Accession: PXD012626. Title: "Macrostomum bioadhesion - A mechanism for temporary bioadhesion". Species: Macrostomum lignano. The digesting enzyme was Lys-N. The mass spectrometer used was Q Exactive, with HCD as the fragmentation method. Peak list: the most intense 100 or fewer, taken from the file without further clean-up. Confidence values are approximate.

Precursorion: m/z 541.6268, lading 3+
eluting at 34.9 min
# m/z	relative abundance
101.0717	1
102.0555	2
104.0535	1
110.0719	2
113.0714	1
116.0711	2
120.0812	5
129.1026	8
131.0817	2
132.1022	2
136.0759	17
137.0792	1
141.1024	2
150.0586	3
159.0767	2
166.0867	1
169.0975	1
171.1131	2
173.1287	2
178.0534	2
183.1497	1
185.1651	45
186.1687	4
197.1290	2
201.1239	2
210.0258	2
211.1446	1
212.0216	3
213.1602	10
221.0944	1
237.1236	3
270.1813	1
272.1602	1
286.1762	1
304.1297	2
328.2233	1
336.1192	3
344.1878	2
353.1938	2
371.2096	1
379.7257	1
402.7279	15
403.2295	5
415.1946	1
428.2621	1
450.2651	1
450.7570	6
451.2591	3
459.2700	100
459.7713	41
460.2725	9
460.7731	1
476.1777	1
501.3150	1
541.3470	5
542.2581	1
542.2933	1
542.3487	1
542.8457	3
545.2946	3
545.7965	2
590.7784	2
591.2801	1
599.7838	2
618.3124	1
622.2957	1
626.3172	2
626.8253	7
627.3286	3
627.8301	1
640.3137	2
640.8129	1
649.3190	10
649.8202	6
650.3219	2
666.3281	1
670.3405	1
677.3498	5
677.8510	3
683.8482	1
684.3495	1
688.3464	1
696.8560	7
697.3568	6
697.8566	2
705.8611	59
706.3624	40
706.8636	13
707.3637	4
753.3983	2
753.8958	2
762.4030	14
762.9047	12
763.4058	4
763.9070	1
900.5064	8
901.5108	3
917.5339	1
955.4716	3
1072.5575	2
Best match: VLGTYGDPYRRNVL, 99%
Modified residues: none
Monoisotopic mass: 1621.8576 Da
Mass error: +0.6 ppm
Share of listed intensity explained: 77%
Bond coverage: 9 of 13
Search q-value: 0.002
Cleavage: one end was not made by the enzyme
Stretches of unproven order: G6-D7, P8-R10, R11-N12
Peak assignments: 131.0817 [internal GT-CO] | 132.1022 [y1] | 136.0759 [imm. Y] | 137.0792 [imm. Y 13C] | 159.0767 [internal GT] | 171.1131 [internal LG] | 185.1651 [a2] | 186.1687 [a2 13C] | 213.1602 [b2] | 221.0944 [internal YG] | 270.1813 [b3] | 272.1602 [internal LGT] | 336.1192 [internal YGD] | 450.7570 [y7-NH3^2] | 451.2591 [y7-NH3^2 13C] | 459.2700 [y7^2] | 459.7713 [y7^2 13C] | 460.2725 [y7^2 13C2] | 460.7731 [y7^2 13C3] | 501.3150 [y4] | 545.2946 [y9^2] | 545.7965 [y9^2 13C] | 618.3124 [y10-NH3^2] | 626.8253 [y10^2] | 627.3286 [y10^2 13C] | 627.8301 [y10^2 13C2] | 677.3498 [y11^2] | 677.8510 [y11^2 13C] | 688.3464 [b12-NH3^2] | 696.8560 [b12^2] | 697.3568 [b12^2 13C] | 697.8566 [b12^2 13C2] | 705.8611 [y12^2] | 706.3624 [y12^2 13C] | 706.8636 [y12^2 13C2] | 707.3637 [y12^2 13C3] | 753.3983 [y13-H2O^2] | 753.8958 [y13-H2O^2 13C] | 762.4030 [y13^2] | 762.9047 [y13^2 13C] | 763.4058 [y13^2 13C2] | 763.9070 [y13^2 13C3] | 900.5064 [y7-NH3] | 901.5108 [y7-NH3 13C] | 917.5339 [y7] | 1072.5575 [y9-NH3]